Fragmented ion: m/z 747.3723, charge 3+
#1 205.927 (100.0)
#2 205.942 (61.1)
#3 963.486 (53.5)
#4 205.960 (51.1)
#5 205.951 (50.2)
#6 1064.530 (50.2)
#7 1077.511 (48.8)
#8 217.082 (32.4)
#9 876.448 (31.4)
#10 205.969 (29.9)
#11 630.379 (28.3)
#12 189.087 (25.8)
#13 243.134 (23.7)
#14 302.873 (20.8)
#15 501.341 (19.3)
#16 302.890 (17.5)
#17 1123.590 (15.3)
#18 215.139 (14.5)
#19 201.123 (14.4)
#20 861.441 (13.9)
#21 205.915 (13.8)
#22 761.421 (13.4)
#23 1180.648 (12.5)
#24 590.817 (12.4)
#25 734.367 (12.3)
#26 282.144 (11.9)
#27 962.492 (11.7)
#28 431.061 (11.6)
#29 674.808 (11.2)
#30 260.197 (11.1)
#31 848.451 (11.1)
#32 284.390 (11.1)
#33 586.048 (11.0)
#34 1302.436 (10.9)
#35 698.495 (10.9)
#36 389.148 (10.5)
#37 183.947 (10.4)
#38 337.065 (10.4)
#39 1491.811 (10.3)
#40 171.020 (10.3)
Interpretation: SEFKLELDDVTSN[Deamidated]MEQIIK (almost certain)
Calculated monoisotopic mass: 2239.0930 Da
Precursor mass error: +0.9 ppm
Backbone bonds with an ion: 11 of 18
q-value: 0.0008
Observed mass: 2239.095 Da
Order not shown by the fragments: S1-E2, F3-E6, L7-D8, Q16-I17, I18-K19
Annotated peaks: a2 = 189.09, b2 = 217.08, y2 = 260.20, int MEQ = 389.15, y4 = 501.34, y5 = 630.38, b6 = 734.37, y6 = 761.42, y7 = 876.45, b8 = 962.49, y8 = 963.49, y9 = 1064.53, b9 = 1077.51

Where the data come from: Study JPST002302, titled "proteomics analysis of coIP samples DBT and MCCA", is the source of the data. The specimen is from Mus musculus. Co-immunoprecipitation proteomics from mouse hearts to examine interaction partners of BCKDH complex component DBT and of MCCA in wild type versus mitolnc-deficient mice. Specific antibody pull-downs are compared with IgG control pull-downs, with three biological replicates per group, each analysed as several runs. Experimental condition: treatment: IgG control pull-down. The proteins had been digested by trypsin. For these measurements the instrument was Q Exactive and fragmentation was done by HCD.